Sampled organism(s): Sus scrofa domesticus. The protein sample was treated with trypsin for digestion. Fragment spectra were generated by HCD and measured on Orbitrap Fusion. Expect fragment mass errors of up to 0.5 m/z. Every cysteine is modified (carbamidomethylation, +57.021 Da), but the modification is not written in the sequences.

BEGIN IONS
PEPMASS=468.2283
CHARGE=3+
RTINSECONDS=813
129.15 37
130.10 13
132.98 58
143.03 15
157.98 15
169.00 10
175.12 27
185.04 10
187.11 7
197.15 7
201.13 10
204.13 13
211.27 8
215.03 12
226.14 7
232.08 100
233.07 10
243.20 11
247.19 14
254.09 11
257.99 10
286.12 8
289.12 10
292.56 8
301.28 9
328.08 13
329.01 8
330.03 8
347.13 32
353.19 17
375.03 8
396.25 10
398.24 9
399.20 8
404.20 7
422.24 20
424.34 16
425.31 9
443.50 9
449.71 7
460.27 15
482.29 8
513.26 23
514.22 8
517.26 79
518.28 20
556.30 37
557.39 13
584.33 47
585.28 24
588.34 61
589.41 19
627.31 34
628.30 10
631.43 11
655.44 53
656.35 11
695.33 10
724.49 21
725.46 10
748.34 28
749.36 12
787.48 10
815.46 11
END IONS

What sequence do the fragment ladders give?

The precursor's neutral mass is 1401.663 Da, given m/z 468.2283 and charge 3+.

y series read C-terminus first; origin at water plus a proton (19.018):
y1 175.12: +156.10 = R
y2 232.08: +56.96 = G
y3 347.13: +115.05 = D
y4 460.27: +113.14 = L/I
y5 517.26: +56.99 = G
y6 588.34: +71.08 = A
y7 748.34: +160.00 = C(+57.02)
End of the y ladder to MH+: 654.33 = a gap of unknown composition

The b-ion series, read from the N-terminus, with a start of 1.007 (one proton):
b2 254.09: +253.08 = perhaps P + R (order unknown)
b3 353.19: +99.10 = V
b4 513.26: +160.07 = C(+57.02)
b5 584.33: +71.07 = A
b6 655.44: +71.11 = A
b7 815.46: +160.02 = C(+57.02)

Sequence with mass gaps: [gap 253.08]VCAACAGLDGR. Mass does not tell L from I, so L stands for either.

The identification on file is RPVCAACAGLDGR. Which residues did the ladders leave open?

253.08 = RP (calculated 253.154)
Total: 1401.661 Da calculated, 1401.663 Da from the precursor.

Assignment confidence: almost certain
Peak assignments: 129.15 (a1), 175.12 (y1), 226.14 (a2), 232.08 (y2), 254.09 (b2), 328.08 (b6(2+)), 347.13 (y3), 353.19 (b3), 460.27 (y4), 513.26 (b4), 514.22 (b4 iso1), 517.26 (y5), 518.28 (y5 iso1), 556.30 (a5), 584.33 (b5), 588.34 (y6), 589.41 (y6 iso1), 655.44 (b6), 656.35 (b6 iso1), 748.34 (y7), 749.36 (y7 iso1), 815.46 (b7)